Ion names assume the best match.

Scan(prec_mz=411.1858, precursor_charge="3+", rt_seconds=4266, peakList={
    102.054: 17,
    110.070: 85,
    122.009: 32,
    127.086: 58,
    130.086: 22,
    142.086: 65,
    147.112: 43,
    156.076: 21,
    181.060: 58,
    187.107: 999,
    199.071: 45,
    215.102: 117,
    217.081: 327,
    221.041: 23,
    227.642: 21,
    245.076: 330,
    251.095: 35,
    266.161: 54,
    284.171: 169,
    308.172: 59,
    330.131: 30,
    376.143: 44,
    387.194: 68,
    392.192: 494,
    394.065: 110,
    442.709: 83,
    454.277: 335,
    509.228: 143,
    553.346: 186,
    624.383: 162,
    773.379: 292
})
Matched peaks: 147.112 [y1+ +K]; 284.171 [y2+ +H]; 454.277 [y4+ +GL]; 227.642 [y4++]; 553.346 [y5+ +V]; 624.383 [y6+ +A]; 773.379 [y7+ +C(mmts)]; 387.194 [y7++]; 509.228 [y9++ +DE]; 215.102 [b2+ +DV]; 330.131 [b3+ +D]; 130.086 [y1-NH3+]; 266.161 [y2-H2O+]; 442.709 [y8-H2O++]; 187.107 [a2+]; 217.081 [int. DE-CO]; 221.041 [int. C(mmts)A]; 245.076 [int. DE]; 308.172 [int. GLH]; 102.054 [imm. E]; 110.070 [imm. H]
Best candidate: DVDEC(mmts)AVGLHK (0.99)
Formula: C50H82N14O18S2
Theoretical neutral mass: 1230.5373 Da
Precursor error: -1.4 ppm
Matched intensity: 79%
Bond coverage: 8 of 10
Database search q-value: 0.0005
Protein match: EGF-like domain-containing protein (HPBE_LOCUS13416, A0A183FXV5)
Position in protein: 48-58
Order not fixed by the main ion series: D1-V2, G8-L9

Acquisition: Sample species: Heligmosomoides polygyrus bakeri. The digesting enzyme was trypsin. Recorded on LTQ Orbitrap Elite.